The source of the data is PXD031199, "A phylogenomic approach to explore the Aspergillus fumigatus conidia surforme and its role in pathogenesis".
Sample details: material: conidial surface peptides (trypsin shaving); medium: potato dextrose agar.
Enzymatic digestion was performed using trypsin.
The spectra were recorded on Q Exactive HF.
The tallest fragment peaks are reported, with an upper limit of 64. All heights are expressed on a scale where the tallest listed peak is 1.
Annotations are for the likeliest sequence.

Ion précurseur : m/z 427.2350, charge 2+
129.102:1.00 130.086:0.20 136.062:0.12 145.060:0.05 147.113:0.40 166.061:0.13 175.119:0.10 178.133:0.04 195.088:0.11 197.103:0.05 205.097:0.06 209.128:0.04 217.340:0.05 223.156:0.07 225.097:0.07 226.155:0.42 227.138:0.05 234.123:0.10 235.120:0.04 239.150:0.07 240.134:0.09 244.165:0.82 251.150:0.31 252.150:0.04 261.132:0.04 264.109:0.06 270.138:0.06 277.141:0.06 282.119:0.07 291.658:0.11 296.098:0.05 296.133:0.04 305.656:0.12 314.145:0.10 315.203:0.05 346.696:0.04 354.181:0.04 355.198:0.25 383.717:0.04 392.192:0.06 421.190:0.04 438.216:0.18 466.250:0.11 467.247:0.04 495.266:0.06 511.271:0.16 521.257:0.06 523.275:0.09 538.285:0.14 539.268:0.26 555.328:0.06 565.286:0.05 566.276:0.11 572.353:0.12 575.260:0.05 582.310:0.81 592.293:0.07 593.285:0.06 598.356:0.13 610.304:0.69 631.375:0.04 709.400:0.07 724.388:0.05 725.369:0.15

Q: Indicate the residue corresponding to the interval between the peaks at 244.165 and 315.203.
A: The spacing comes out at 71.038. That corresponds to alanine (A), residue mass 71.037.

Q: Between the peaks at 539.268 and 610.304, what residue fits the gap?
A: The step is 71.036; alanine (A) has residue mass 71.037 and matches it.

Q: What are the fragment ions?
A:
mz,ion
147.11,y1 +K
244.17,y2 +P
315.20,y3 +A
438.22,b4
539.27,b5 +T
270.14,b5++
610.30,b6 +A
305.66,b6++
354.18,b7++ +P
129.10,y1-H2O
130.09,y1-NH3
226.16,y2-H2O
227.14,y2-NH3
277.14,b2-NH3
421.19,b4-NH3
521.26,b5-H2O
261.13,b5-H2O++
592.29,b6-H2O
511.27,a5
582.31,a6
264.11,int. HGS-H2O
282.12,int. HGS

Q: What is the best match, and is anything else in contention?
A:
1) RHGSTAPK - 0.95